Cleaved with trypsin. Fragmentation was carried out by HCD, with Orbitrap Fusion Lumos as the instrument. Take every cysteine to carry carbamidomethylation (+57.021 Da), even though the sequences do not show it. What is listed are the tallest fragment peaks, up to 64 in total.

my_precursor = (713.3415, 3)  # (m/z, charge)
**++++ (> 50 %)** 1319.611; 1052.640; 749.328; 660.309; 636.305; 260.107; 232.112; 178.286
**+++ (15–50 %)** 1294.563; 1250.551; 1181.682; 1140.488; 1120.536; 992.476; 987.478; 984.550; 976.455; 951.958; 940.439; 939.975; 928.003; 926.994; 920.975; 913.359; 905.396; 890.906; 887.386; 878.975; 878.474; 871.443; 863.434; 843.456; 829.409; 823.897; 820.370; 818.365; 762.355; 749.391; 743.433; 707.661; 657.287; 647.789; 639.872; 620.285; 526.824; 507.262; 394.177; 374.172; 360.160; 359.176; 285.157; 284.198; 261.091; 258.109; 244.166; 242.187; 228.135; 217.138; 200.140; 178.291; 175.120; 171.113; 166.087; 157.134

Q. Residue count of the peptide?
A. Peptide length = 18 residues.

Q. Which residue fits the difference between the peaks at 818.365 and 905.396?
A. Difference 87.031, in line with serine (S) (residue mass 87.032).

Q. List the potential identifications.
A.
#1 MIDLSEESLQENIEICSK, probability 99%

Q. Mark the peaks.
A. y3 +CSK = 394.18, y4 +I = 507.26, y5 +E = 636.31, y6 +I = 749.39, y7 +N = 863.43, y8 +E = 992.48, y9 +Q = 1120.54, b3 +MID = 360.16, b7 = 818.37, b8 +S = 905.40, b8-H2O = 887.39, a2 = 217.14, prec-NH3^3 = 707.66